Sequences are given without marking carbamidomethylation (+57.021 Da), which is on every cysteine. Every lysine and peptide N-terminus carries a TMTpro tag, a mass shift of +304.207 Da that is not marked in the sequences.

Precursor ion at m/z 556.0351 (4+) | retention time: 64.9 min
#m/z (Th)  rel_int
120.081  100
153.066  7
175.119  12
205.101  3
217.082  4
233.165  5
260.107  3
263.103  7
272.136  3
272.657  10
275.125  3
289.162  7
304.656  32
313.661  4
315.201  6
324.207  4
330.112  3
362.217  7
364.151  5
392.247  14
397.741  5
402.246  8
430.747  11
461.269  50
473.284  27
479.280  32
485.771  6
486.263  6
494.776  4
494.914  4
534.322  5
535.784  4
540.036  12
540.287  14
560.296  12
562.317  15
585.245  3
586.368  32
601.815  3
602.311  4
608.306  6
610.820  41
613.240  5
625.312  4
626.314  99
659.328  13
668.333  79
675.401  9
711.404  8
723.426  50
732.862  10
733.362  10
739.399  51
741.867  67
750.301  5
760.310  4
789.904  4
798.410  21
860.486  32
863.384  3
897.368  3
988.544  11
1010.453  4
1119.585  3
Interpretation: SSM[Oxidation]LFDTMQHHLALNR
Match probability: 99%
Alternatives: n/a
Error: +0.4 ppm
Cleavages seen: 15 of 15
Protein's organism: Mus musculus
Measured neutral mass: 2220.111 Da
Fragment matches: 120.081 [immonium F]; 626.314 [b3+]; 668.333 [y11++]; 741.867 [y12++]; 739.399 [b4+]; 461.269 [b2-H2O+]; 723.426 [y6+]; 610.820 [y10++]; 860.486 [y7+]; 479.280 [b2+]; 586.368 [y5+]; 473.284 [y4+]; 798.410 [y13++]; 562.317 [b3-CH4SO+]; 540.287 [p-CH4SO++++ isotope]; 392.247 [b1+]; 659.328 [y11-H2O++]; 560.296 [y9++]; 540.036 [p-CH4SO++++]; 175.119 [y1+]; 430.747 [y7++]; 988.544 [y8+]; 733.362 [y12-H2O++ isotope]; 732.862 [y12-H2O++]; 675.401 [b4-CH4SO+]; 402.246 [y3+]; 711.404 [a4+]; 362.217 [y6++]; 289.162 [y2+]; 263.103 [int. FD]; 486.263 [y8-NH3++]; 608.306 [b3-H2O+]; 364.151 [int. FDT]; 602.311 [y10-NH3++]; 789.904 [y13-NH3++]; 494.776 [y8++]; 217.082 [int. DT]; 494.914 [y12+++]; 272.136 [y2-NH3+]; 601.815 [y10-H2O++]; 260.107 [int. MQ]; 275.125 [int. HH]; 1119.585 [y9+]

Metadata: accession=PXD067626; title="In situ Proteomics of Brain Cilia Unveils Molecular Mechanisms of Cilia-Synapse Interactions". The sample originates from Mus musculus. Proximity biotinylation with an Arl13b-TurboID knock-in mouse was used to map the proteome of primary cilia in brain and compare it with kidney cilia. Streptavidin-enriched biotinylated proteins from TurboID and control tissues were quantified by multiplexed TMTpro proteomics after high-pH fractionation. Experimental condition: extract: streptavidin-enriched biotinylated proteins; fraction: fraction 10. Proteins were subjected to digestion with trypsin. Fragmentation type: HCD.